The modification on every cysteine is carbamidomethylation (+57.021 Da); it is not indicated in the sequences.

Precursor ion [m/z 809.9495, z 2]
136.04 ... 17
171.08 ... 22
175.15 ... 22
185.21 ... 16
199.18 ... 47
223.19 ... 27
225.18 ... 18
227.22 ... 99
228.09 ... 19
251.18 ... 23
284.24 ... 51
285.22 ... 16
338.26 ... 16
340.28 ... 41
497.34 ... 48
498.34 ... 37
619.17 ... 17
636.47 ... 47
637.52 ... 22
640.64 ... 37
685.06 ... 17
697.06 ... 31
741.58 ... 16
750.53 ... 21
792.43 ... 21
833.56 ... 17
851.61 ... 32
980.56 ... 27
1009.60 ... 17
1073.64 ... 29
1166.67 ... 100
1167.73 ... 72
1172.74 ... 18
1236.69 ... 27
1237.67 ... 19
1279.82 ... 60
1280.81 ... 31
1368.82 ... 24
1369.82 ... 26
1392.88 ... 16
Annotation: 175.15 -> y_1, 199.18 -> a_2, 227.22 -> b_2, 340.28 -> b_3, 636.47 -> y_5, 637.52 -> y_5 isotope, 640.64 -> y_11 2+, 697.06 -> y_12 2+, 750.53 -> y_6, 833.56 -> y_7-H2O, 851.61 -> y_7, 980.56 -> y_8, 1166.67 -> y_10, 1167.73 -> y_10 isotope, 1279.82 -> y_11, 1280.81 -> y_11 isotope, 1392.88 -> y_12
Leading candidate: ILILGEETNPQHVR
Confidence: 99%
PTMs: none; Formula: C71H119N21O22; Theoretical neutral mass: 1617.8839 Da; Error: +0.4 ppm; Backbone bonds with an ion: 8 of 13; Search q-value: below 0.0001; Protein's organism: Toxoplasma gondii; Observed mass: 1617.884 Da; Order taken from the database: G5-E6, P10-V13

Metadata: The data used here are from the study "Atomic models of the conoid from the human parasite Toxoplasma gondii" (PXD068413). The biological source of the sample is Toxoplasma gondii. The digestion used trypsin. MS/MS acquired on Orbitrap Eclipse. Fragment m/z values are accurate only to about 0.5.